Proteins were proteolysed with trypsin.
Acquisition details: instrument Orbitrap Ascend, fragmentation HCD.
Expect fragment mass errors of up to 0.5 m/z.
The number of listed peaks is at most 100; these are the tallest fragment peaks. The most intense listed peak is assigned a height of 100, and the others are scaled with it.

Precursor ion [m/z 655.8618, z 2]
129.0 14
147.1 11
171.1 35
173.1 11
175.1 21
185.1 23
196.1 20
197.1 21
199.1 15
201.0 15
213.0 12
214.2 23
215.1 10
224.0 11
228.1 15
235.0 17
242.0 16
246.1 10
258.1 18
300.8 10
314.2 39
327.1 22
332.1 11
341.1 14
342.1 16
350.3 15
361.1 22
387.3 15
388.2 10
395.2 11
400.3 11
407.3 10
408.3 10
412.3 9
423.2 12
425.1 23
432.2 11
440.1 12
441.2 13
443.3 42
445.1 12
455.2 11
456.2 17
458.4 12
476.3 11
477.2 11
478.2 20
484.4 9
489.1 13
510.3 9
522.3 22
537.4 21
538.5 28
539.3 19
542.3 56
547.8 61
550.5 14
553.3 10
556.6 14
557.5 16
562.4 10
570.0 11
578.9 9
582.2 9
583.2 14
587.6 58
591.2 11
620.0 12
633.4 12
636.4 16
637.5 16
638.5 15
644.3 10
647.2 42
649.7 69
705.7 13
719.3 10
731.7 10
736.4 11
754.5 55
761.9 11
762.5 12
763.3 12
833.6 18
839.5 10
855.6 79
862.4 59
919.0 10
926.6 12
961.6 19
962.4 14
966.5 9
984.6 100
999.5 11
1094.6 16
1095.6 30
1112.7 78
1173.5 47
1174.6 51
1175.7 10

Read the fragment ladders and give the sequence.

The precursor's neutral mass is 1309.709 Da, given m/z 655.8618 and charge 2+.

Series: y; read from: C-terminus; start: water plus a proton (19.018):
y(n) 185.1: +166.1 = a gap (residues unknown)
y(n) 314.2: +129.1 = E
y(n) 443.3: +129.1 = E
y(n) 542.3: +99.0 = V
y(n) 754.5: +212.2 = a gap that fits D + P, or L/I + V (order open)
y(n) 855.6: +101.1 = T
y(n) 984.6: +129.0 = E
y(n) 1112.7: +128.1 = K/Q
Spacing between the final y ion and MH+: 198.0 = a gap that fits P + T, or V + V (order open)

b ions read from the N-terminal end; the starting point is a proton (1.007):
b2 199.1: +198.1 = a gap that fits P + T, or V + V (order open)
b3 327.1: +128.0 = K/Q
b4 456.2: +129.1 = E

What the steps support is {198.1}(K/Q)ET{212.2}VEE{166.1}; they leave the rest open.

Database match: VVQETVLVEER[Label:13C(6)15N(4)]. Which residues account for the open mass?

198.1 Da is VV, whose residues add up to 198.137.
212.2 Da is VL, whose residues add up to 212.152.
166.1 Da is R[Label:13C(6)15N(4)], whose residues add up to 166.109.
Calculated mass 1309.712 Da; observed 1309.709 Da.

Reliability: 0.99
Fragment annotation: {"185.1": "y1", "314.2": "y2", "443.3": "y3", "542.3": "y4", "754.5": "y6", "855.6": "y7", "984.6": "y8", "1112.7": "y9", "199.1": "b2", "327.1": "b3", "456.2": "b4", "539.3": "b5-H2O", "171.1": "a2", "647.2": "parent-H2O 2+"}